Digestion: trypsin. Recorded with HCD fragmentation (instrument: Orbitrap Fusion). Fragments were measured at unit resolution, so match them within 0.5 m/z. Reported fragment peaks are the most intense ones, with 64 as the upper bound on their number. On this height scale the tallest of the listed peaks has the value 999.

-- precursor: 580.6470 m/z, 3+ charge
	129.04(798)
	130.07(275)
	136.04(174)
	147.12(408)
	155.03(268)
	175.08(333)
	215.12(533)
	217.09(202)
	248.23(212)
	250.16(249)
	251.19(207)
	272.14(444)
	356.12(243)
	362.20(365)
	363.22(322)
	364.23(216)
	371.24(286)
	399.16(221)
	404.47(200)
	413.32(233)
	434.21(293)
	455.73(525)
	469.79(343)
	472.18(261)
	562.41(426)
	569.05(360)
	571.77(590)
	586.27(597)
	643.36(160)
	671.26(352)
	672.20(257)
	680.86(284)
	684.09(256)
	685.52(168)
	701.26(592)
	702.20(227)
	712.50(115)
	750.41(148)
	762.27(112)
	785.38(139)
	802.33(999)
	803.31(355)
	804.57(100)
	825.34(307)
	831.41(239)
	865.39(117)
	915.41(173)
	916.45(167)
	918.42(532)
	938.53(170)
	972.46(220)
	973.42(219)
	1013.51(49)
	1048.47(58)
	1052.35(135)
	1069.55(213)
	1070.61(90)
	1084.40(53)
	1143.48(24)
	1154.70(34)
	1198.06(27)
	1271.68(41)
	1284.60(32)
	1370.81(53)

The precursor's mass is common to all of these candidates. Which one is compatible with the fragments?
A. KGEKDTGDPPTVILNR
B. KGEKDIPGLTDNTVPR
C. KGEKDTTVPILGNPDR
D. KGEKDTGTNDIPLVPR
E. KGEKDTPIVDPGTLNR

Candidate B: KGEKDIPGLTDNTVPR. Totals of matched b and y ions: 3 for A, 17 for B, 4 for C, 4 for D and 1 for E.

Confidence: 99%
Peak annotations:
m/z 175.08: y1
m/z 272.14: y2
m/z 371.24: y3
m/z 413.32: b8++
m/z 469.79: b9++
m/z 472.18: y4
m/z 586.27: y5
m/z 643.36: a6
m/z 671.26: b6
m/z 685.52: b13++
m/z 701.26: y6
m/z 702.20: y6 isotope
m/z 750.41: b7-H2O
m/z 785.38: y7-NH3
m/z 802.33: y7
m/z 803.31: y7 isotope
m/z 825.34: b8
m/z 915.41: y8
m/z 938.53: b9
m/z 972.46: y9
m/z 1069.55: y10
m/z 1070.61: y10 isotope
m/z 1154.70: b11